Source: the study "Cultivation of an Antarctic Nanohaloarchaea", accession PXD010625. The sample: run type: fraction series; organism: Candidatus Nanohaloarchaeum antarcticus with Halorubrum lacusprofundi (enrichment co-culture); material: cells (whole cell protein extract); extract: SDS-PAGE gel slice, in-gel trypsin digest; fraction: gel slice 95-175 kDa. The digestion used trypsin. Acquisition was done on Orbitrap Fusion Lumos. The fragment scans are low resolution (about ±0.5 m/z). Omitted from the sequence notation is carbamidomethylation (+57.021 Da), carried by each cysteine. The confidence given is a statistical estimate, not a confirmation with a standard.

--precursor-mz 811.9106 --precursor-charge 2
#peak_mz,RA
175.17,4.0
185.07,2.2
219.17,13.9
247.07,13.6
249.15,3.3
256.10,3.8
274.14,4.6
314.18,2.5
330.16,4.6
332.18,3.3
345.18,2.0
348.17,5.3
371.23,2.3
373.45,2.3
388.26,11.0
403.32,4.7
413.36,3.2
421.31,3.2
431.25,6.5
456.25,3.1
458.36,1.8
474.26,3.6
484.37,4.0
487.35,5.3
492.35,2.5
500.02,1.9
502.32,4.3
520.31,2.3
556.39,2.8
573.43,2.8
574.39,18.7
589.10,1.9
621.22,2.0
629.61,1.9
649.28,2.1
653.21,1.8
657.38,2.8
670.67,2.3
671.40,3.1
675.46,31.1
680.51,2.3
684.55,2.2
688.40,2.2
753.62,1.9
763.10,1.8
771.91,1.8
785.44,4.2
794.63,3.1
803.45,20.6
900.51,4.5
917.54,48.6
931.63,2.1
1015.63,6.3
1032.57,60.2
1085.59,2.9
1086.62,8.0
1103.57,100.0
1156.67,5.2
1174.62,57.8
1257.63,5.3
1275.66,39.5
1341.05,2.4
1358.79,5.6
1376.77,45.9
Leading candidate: VFTTAADNQTSVNVR
Confidence in the match: 99%
Mods: none | Molecular formula: C68H111N21O25 | Theoretical neutral mass: 1621.8060 Da | Explained intensity: 87% | Backbone bonds with an ion: 13 of 14 | Precursor neutral mass: 1621.807 Da | Order taken from the database: V1-F2
Peaks accounted for: 175.17 [y1+], 274.14 [y2+], 388.26 [y3+], 487.35 [y4+], 574.39 [y5+], 675.46 [y6+], 803.45 [y7+], 917.54 [y8+], 1032.57 [y9+], 1103.57 [y10+], 1174.62 [y11+], 1275.66 [y12+], 1376.77 [y13+], 247.07 [b2+], 348.17 [b3+], 520.31 [b5+], 371.23 [y3-NH3+], 556.39 [y5-H2O+], 657.38 [y6-H2O+], 785.44 [y7-H2O+], 900.51 [y8-NH3+], 1085.59 [y10-H2O+], 1086.62 [y10-NH3+], 1156.67 [y11-H2O+], 1257.63 [y12-H2O+], 1358.79 [y13-H2O+], 330.16 [b3-H2O+], 431.25 [b4-H2O+], 502.32 [b5-H2O+], 573.43 [b6-H2O+], 688.40 [b7-H2O+], 219.17 [a2+], 421.31 [a4+], 492.35 [a5+]